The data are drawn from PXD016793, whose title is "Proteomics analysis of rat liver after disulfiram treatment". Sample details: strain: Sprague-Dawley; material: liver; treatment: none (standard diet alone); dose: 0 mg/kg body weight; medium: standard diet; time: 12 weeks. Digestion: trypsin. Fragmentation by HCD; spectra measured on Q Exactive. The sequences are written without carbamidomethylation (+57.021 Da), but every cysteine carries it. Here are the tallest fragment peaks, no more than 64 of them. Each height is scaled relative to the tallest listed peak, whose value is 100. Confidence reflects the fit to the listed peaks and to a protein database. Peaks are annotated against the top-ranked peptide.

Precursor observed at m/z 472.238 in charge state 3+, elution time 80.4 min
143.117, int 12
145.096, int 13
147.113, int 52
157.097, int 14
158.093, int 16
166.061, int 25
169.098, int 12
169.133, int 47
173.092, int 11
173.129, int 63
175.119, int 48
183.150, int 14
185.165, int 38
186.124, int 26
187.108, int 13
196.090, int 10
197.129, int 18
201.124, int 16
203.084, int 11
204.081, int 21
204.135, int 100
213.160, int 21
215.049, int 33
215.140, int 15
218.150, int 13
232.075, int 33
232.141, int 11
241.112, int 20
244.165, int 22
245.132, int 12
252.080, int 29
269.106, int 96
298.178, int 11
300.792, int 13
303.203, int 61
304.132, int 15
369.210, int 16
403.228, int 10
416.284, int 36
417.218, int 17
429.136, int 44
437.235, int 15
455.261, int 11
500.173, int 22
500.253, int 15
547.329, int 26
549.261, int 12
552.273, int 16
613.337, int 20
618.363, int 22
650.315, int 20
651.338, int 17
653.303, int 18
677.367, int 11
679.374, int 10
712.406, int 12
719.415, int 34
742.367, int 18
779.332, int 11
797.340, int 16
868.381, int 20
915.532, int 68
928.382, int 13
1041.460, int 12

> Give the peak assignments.
* 147.113 = y1 +K
* 204.135 = y2 +G
* 303.203 = y3 +V
* 416.284 = y4 +L
* 547.329 = y5 +M
* 618.363 = y6 +A
* 719.415 = y7 +T
* 915.532 = y9 +PV
* 232.075 = b2 +AC
* 500.173 = b4 +MH
* 797.340 = b7 +PVT
* 868.381 = b8 +A
* 186.124 = y2-H2O
* 187.108 = y2-NH3
* 779.332 = b7-H2O
* 204.081 = a2
* 298.178 = PVT internal
* 304.132 = TAM internal
* 369.210 = PVTA internal
* 417.218 = TAML internal
* 429.136 = CMH internal
* 500.253 = PVTAM internal
* 613.337 = PVTAML internal

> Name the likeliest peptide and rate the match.
ACMHPVTAMLVGK (confidence 0.99)

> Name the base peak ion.
Assignment for m/z 204.135: y2, i.e. the last 2 residues (GK), charge 1+.